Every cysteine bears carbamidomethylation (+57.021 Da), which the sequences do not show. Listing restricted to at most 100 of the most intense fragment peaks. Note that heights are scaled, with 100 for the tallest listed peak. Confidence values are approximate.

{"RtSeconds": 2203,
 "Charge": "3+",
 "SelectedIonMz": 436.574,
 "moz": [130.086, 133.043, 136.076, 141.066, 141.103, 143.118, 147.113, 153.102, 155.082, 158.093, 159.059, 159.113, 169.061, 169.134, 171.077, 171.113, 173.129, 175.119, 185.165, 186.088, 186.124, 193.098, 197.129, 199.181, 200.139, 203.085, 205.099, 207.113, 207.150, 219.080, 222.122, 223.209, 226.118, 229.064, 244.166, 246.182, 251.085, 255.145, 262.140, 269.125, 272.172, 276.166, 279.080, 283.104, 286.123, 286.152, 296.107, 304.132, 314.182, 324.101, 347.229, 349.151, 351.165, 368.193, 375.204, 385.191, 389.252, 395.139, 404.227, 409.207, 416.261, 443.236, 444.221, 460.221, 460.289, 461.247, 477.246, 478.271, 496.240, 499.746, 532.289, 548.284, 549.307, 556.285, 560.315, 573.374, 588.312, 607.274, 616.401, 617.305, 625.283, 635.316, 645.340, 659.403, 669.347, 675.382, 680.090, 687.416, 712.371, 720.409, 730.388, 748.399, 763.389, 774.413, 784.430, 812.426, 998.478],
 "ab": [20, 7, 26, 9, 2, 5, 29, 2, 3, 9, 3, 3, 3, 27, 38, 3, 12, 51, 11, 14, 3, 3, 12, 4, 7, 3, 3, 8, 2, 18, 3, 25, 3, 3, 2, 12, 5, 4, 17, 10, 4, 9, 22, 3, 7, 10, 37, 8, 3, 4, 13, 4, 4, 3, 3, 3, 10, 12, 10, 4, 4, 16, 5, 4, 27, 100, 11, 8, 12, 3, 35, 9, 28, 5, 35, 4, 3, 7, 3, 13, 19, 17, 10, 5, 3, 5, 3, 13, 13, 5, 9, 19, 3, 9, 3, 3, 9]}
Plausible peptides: {"KGQYASLVGTQR": "99%"}
Modifications: none
Molecular formula: C56H94N18O18
Share of listed intensity explained: 33%
Bond coverage: 9 of 11
Taxon: Cajanus cajan
Measured neutral mass: 1306.700 Da
Order taken from the database: K1-G2, T10-Q11
Peak annotations: 175.119 (y1); 404.227 (y3); 461.247 (y4); 560.315 (y5); 186.124 (b2); 314.182 (b3); 477.246 (b4); 548.284 (b5); 635.316 (b6); 748.399 (b7); 158.093 (y1-NH3); 286.152 (y2-NH3); 443.236 (y4-H2O); 444.221 (y4-NH3); 222.122 (y4-H2O(2+)); 460.221 (b4-NH3); 617.305 (b6-H2O); 730.388 (b7-H2O); 720.409 (a7); 349.151 (int GQY); 136.076 (imm. Y)

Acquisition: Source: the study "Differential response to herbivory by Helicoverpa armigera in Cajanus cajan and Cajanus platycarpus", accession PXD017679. The sample comes from Cajanus cajan. Sample details: material: leaf. Cleaved with trypsin. The instrument used was Q Exactive HF.